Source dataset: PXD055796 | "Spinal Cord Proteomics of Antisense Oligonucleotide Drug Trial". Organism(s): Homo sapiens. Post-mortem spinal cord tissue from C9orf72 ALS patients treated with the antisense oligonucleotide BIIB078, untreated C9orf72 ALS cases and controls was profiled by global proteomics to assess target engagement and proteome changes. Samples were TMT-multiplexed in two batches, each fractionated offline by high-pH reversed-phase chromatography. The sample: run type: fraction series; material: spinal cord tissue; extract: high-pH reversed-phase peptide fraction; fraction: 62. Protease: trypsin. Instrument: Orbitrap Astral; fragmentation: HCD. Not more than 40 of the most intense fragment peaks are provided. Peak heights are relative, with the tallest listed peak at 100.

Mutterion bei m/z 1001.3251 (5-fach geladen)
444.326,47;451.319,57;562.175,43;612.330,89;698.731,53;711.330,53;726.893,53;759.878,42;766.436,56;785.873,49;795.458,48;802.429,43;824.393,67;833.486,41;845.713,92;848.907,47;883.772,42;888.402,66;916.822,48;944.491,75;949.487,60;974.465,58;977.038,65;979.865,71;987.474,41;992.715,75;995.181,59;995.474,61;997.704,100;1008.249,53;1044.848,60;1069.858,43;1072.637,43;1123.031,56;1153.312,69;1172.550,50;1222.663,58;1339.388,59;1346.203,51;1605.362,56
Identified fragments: y1 +K[TMTpro] = 451.319, y15++ = 977.038, y17+++ +LK[TMTpro] = 833.486, b3 +[TMTpro]-GSY = 612.330, b5 +M[Oxidation]E = 888.402, b6 +V = 987.474
Best hit: [TMTpro]-GSYM[Oxidation]EVEDN[Deamidated]RSQVETDDLILK[TMTpro]PGVVHVIDVDRGEEK[TMTpro] via the M+2 peak, possible, 45%; else [TMTpro]-GSYM[Oxidation]EVEDNRSQ[Deamidated]VETDDLILK[TMTpro]PGVVHVIDVDRGEEK[TMTpro] via the M+2 peak, unlikely, 10%; else something unlisted, possible, 45%
Neutral mass: 5001.589 Da (M+2 peak)